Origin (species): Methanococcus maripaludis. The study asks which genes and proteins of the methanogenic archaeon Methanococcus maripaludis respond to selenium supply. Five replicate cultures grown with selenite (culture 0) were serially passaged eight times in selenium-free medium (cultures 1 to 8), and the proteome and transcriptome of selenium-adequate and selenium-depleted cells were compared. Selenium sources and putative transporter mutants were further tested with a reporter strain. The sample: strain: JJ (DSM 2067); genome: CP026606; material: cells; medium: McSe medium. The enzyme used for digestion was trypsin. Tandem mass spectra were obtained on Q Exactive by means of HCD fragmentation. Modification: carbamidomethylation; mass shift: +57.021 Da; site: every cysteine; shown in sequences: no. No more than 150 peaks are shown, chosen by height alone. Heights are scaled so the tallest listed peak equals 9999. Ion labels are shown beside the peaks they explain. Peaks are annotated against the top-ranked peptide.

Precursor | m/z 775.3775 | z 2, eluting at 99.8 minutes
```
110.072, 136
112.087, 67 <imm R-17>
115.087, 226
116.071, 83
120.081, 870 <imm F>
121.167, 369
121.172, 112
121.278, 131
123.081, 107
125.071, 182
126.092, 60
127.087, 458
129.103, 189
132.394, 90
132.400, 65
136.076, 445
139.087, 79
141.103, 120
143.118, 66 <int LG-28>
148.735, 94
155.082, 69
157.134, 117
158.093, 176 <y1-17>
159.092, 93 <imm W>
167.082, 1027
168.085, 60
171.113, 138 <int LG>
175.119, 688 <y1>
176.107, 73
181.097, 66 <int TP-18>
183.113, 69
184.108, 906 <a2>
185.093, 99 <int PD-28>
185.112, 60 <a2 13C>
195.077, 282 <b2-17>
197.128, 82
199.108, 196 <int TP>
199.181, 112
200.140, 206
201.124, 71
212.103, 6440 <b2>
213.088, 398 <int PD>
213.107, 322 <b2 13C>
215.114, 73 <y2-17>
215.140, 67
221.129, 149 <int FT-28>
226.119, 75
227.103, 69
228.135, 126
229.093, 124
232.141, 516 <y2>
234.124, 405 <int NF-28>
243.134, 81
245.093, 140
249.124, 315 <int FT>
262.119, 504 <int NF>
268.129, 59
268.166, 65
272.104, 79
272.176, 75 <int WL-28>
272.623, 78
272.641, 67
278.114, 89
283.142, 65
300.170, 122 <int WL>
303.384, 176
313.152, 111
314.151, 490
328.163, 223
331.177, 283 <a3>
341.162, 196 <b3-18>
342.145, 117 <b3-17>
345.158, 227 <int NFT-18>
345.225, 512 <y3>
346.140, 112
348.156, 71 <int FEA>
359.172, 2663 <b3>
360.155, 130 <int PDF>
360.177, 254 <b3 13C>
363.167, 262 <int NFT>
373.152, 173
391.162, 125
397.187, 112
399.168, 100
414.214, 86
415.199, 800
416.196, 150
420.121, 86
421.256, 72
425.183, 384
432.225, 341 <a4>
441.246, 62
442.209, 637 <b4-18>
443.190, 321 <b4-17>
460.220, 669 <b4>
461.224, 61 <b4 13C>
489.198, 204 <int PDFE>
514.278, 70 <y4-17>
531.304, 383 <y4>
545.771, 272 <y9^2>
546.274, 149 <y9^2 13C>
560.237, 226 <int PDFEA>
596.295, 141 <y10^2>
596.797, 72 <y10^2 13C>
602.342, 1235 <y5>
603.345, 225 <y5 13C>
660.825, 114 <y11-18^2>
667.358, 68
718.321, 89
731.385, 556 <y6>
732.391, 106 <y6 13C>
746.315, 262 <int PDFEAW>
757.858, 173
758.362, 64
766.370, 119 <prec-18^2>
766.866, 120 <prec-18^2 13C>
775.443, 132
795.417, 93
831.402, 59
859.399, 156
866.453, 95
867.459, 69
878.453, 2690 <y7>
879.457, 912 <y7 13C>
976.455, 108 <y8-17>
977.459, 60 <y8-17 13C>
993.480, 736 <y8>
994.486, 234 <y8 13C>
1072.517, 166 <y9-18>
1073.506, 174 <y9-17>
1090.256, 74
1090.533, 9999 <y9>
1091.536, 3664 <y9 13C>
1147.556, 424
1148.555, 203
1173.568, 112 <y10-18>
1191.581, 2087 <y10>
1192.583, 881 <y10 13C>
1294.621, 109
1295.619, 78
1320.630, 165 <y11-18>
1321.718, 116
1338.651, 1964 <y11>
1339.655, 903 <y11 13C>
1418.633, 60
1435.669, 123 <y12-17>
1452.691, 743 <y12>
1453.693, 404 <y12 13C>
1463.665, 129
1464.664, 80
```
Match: PNFTPDFEAWLGR
Conf.: 99%
Not ruled out: none close
Theoretical neutral mass: 1548.7361 Da | Precursor error: +2.8 ppm | Intensity explained: 81% | Cleavages seen: 12 of 12 | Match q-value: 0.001 | Neutral mass: 1548.740 Da | Termini: one end was not made by the enzyme